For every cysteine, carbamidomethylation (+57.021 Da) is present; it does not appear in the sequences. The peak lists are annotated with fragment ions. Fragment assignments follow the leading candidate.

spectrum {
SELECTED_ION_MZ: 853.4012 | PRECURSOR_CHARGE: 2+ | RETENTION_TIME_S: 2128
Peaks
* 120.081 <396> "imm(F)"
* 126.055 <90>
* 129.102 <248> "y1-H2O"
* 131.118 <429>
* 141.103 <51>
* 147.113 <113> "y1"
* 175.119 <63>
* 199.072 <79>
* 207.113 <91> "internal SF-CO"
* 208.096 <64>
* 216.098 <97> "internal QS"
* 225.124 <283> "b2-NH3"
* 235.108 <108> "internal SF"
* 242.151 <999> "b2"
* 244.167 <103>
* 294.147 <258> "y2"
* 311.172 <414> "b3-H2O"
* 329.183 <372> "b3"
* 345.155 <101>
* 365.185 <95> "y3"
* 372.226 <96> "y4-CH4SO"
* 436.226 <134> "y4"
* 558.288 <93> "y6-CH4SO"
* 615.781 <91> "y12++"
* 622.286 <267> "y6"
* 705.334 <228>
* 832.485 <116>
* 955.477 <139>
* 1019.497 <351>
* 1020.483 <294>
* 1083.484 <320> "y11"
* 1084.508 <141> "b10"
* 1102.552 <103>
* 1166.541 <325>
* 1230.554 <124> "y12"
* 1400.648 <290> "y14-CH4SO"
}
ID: LQSFFGGTVM(ox)GEAAM(ox)K (almost certain, 99%)
Mods: oxidation on M10 and oxidation on M15 | Chemical formula: C74H116N18O24S2 | Calculated mass: 1704.7851 Da | Precursor error: +1.6 ppm | Cleavages seen: 9 of 15 | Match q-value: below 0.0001 | Stretches of unproven order: L1-Q2, G6-M10, G11-E12

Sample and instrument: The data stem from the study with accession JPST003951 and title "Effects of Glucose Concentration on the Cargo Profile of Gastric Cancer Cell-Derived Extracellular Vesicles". The sample was obtained from Mus musculus. The sample: strain: GAN-KP gastric cancer cells; material: extracellular vesicles from conditioned medium. Enzyme used for proteolysis: trypsin. Instrument of acquisition: Q Exactive.